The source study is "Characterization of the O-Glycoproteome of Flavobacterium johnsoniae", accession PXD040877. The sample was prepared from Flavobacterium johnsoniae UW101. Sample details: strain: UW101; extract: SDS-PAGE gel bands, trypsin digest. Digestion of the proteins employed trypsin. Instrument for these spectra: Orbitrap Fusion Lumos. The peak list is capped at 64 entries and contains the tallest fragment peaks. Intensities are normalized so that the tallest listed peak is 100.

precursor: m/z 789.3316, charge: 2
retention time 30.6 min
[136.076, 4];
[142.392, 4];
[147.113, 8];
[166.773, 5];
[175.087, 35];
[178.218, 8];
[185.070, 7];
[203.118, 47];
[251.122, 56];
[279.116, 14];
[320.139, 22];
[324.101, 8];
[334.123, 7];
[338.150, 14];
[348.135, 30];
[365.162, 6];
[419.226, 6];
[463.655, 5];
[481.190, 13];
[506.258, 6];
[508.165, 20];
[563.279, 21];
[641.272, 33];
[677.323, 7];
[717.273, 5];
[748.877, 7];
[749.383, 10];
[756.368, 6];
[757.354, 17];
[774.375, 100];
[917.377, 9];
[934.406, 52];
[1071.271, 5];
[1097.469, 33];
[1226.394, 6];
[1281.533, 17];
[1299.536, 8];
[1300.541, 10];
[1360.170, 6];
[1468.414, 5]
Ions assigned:
y1: 147.113
y4: 419.226
y5: 506.258
y6: 563.279
y7: 677.323
y8: 774.375
y9: 934.406
y10: 1097.469
y11: 1299.536
b2: 279.116
b3: 481.190
y8-18: 756.368
y8-17: 757.354
y9-17: 917.377
y11-18: 1281.533
y11-18^2: 641.272
a2: 251.122
internal YC[Carbamidomethyl]: 324.101
internal MW[Oxidation]: 334.123
imm(Y): 136.076
y11+i: 1300.541
Rank 1: FMW[Oxidation]YC[Carbamidomethyl]PNGSNSAK
P(correct): 0.75
Alternative assignments: FM[Oxidation]WYC[Carbamidomethyl]PNGSNSAK [0.25]
From protein: Hypothetical lipoprotein (Fjoh_3186, A5FF13); Residues: 138-150; Neutral mass: 1576.649 Da